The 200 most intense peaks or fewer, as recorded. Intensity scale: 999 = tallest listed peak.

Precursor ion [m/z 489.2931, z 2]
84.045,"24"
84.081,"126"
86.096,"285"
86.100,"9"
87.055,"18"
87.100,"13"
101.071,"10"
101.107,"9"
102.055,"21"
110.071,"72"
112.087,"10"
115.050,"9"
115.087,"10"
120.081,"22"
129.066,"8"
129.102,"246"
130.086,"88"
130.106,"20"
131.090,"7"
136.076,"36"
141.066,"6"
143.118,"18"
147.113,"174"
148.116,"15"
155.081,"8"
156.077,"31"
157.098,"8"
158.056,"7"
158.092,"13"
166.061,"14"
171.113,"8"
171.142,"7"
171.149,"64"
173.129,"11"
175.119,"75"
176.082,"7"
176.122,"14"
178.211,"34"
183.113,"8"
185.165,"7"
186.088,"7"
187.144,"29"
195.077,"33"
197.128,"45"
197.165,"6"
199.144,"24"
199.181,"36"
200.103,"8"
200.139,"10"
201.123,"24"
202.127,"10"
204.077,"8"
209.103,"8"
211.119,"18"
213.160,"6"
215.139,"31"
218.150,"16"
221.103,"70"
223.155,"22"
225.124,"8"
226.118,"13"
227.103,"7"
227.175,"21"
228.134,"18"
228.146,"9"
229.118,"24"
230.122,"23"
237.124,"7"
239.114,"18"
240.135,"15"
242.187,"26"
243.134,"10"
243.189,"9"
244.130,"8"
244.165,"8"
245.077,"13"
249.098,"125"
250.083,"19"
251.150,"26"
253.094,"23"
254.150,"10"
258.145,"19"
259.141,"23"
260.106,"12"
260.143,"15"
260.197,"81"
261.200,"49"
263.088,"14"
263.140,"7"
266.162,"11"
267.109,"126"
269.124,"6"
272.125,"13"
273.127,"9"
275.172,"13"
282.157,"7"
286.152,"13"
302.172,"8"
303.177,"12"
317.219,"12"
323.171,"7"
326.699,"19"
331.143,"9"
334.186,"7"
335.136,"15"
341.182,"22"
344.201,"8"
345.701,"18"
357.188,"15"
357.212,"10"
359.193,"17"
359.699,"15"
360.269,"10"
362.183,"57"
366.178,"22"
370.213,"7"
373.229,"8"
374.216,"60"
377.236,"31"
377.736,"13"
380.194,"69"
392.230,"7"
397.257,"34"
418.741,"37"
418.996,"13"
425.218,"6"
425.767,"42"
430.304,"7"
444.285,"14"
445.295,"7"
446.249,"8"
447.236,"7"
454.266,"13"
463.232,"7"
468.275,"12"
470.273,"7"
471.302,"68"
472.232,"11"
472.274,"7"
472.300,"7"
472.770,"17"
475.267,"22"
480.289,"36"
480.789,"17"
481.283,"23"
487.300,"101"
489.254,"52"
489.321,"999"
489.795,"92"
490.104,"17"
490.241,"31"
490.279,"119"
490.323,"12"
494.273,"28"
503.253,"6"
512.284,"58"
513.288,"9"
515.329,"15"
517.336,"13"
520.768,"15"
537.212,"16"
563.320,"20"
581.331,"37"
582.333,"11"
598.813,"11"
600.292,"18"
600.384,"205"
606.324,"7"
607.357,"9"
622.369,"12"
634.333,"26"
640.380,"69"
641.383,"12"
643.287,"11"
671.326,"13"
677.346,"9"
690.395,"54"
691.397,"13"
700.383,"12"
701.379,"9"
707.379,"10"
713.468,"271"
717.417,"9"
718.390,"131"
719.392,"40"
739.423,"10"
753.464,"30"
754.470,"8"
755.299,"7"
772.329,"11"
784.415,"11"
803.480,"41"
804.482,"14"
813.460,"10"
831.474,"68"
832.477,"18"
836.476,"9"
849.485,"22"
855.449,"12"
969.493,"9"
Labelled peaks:
| m/z | ion |
|---|---|
| 147.113 | y1 |
| 260.197 | y2 |
| 397.257 | y3 |
| 512.284 | y4 |
| 640.380 | y5 |
| 753.464 | y6 |
| 377.236 | y6++ |
| 225.124 | b2 |
| 581.331 | b5 |
| 718.390 | b6 |
| 831.474 | b7 |
| 129.102 | y1-H2O |
| 130.086 | y1-NH3 |
| 242.187 | y2-H2O |
| 494.273 | y4-H2O |
| 622.369 | y5-H2O |
| 563.320 | b5-H2O |
| 700.383 | b6-H2O |
| 813.460 | b7-H2O |
| 84.045 | a1 |
| 197.128 | a2 |
| 690.395 | a6 |
| 803.480 | a7 |
| 480.289 | precursor-H2O++ |
| 357.212 | internal-LKD |
| 366.178 | internal-DHI |
| 84.081 | imm(K-NH3) |
| 86.096 | imm(L/I) |
| 101.107 | imm(K) |
| 102.055 | imm(E) |
| 110.071 | imm(H) |
| 87.100 | imm(L/I) 13C |
| 130.106 | y1-H2O 13C |
| 131.090 | y1-NH3 13C |
| 148.116 | y1 13C |
| 243.189 | y2-H2O 13C |
| 377.736 | y6++ 13C |
| 480.789 | precursor-H2O++ 13C |
| 513.288 | y4 13C |
| 582.333 | b5 13C |
| 641.383 | y5 13C |
| 691.397 | a6 13C |
| 701.379 | b6-H2O 13C |
| 719.392 | b6 13C |
| 754.470 | y6 13C |
| 804.482 | a7 13C |
| 832.477 | b7 13C |
Peptide: [Glu->pyro-Glu]-EILKDHIK [high]
Monoisotopic mass: 976.5706 Da
Precursor error: +1.1 ppm
Bonds covered: 6 of 7
Neutral mass: 976.572 Da

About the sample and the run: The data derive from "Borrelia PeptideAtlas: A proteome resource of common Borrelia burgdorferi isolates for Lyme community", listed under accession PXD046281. The sample derives from Borreliella burgdorferi. The sample: run type: fraction series; strain: B31-5A4; extract: total proteome, high pH reversed-phase fractionation; fraction: fraction 3.